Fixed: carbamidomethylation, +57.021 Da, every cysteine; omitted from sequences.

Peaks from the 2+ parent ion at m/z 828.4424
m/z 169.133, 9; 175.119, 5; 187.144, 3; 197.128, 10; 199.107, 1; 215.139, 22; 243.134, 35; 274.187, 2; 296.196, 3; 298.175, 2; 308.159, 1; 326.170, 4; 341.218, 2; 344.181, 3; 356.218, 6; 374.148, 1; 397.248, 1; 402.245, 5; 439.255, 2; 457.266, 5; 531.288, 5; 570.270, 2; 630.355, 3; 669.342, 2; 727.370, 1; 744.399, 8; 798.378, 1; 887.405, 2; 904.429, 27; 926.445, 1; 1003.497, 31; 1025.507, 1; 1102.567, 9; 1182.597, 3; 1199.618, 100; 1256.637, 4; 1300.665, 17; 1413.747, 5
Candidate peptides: {"LEITPVVCNVEQVR": "firm"}
Elemental formula: C71H122N20O23S
Calculated monoisotopic mass: 1654.8712 Da
Precursor error: -0.6 ppm
Share of listed intensity explained: 96%
Bond coverage: 12 of 13
Neutral mass: 1654.870 Da
Order not fixed by the main ion series: L1-E2
What each peak is: 175.119 y1; 274.187 y2; 402.245 y3; 531.288 y4; 630.355 y5; 744.399 y6; 904.429 y7; 1003.497 y8; 1102.567 y9; 1199.618 y10; 1300.665 y11; 1413.747 y12; 243.134 b2; 356.218 b3; 457.266 b4; 727.370 y6-17; 887.405 y7-17; 1182.597 y10-17; 439.255 b4-18; 215.139 a2; 169.133 PV-28 internal; 197.128 PV internal; 199.107 TP internal; 296.196 PVV internal; 298.175 TPV internal; 326.170 EIT-18 internal; 344.181 EIT internal; 374.148 VCN internal; 570.270 PVVCN internal; 669.342 PVVCNV internal

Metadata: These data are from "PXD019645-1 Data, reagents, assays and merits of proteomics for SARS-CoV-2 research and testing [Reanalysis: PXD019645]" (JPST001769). The digesting enzyme was trypsin. The spectra were recorded on Orbitrap Fusion Lumos.